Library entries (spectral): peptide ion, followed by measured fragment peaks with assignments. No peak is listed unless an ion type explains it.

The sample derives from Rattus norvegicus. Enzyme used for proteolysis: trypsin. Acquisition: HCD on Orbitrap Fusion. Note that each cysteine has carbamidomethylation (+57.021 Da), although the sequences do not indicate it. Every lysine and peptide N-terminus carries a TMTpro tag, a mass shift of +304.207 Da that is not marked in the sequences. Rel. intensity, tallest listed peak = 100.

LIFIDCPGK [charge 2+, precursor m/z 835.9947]
418.298  100 = b1
605.394  63 = y3
531.383  49 = b2
305.214  48 = cleaved tag
451.320  41 = y1
390.304  35 = a1
765.425  32 = y4
678.451  29 = b3
120.081  17 = imm. F
906.562  16 = b5
881.455  12 = y5 isotope
880.452  12 = y5
508.341  10 = y2
1141.608  10 = y7 isotope
1140.605  8 = y7
503.388  7 = a2
791.534  6 = b4
993.536  6 = y6
650.456  5 = a3
1066.594  4 = b6
261.159  3 = internal IF
763.542  3 = a4
Confidence: very high, 99%

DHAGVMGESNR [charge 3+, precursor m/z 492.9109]
279.154  100 = b2++
420.241  86 = b1
343.183  58 = b4++
562.258  35 = y5
693.298  35 = y6
849.388  28 = y8
314.672  26 = b3++
557.300  22 = b2
175.119  20 = y1
376.194  13 = y3
270.148  13 = b2-H2O++
920.424  8 = y9
792.367  7 = y7
685.358  7 = b4
158.092  6 = y1-NH3
392.717  5 = b5++
272.135  5 = y2-NH3
359.167  5 = y3-NH3
305.214  5 = cleaved tag
529.306  5 = a2
545.232  5 = y5-NH3
539.289  5 = b2-H2O
209.103  4 = internal HA
334.178  4 = b4-H2O++
305.667  3 = b3-H2O++
318.112  3 = internal MGE
676.271  3 = y6-NH3
628.337  3 = b3
Confidence: very high, 99%

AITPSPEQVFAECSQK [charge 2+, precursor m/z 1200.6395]
376.251  100 = b1
590.383  74 = b3
489.335  70 = b2
451.320  37 = y1
348.256  27 = a1
305.214  25 = cleaved tag
1173.587  25 = y7
774.468  21 = b5
826.440  20 = y4
955.482  18 = y5
666.410  17 = y3
1026.520  16 = y6
355.161  15 = internal PEQ
461.340  13 = a2
562.388  9 = a3
579.378  9 = y2
1227.688  8 = b9
572.372  7 = b3-H2O
1128.621  7 = b8
1810.899  7 = y13
1272.654  7 = y8
638.314  7 = internal PSPEQV
454.230  6 = internal PEQV
746.471  6 = a5
539.245  6 = internal PSPEQ
1626.806  5 = y11
756.456  5 = b5-H2O
1000.566  5 = b7
411.187  4 = internal PSPE
809.413  4 = y4-NH3
1713.842  4 = y12
442.193  4 = internal SPEQ
199.108  3 = internal TP
227.102  3 = internal PE
Confidence: very high, 99%

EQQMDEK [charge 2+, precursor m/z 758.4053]
434.257  100 = b1
451.320  77 = y1
580.363  75 = y2
305.215  75 = cleaved tag
690.374  75 = b3
936.441  70 = b5
562.316  55 = b2
826.429  39 = y4
433.310  36 = y1-H2O
695.390  32 = y3
1065.485  29 = b6
821.415  27 = b4
406.262  23 = a1
954.487  22 = y5
749.891  18 = precursor-NH3++
662.380  13 = a3
534.320  13 = a2
1082.545  12 = y6
562.351  10 = y2-H2O
793.419  8 = a4
919.412  8 = b5-NH3
Confidence: very high, 99%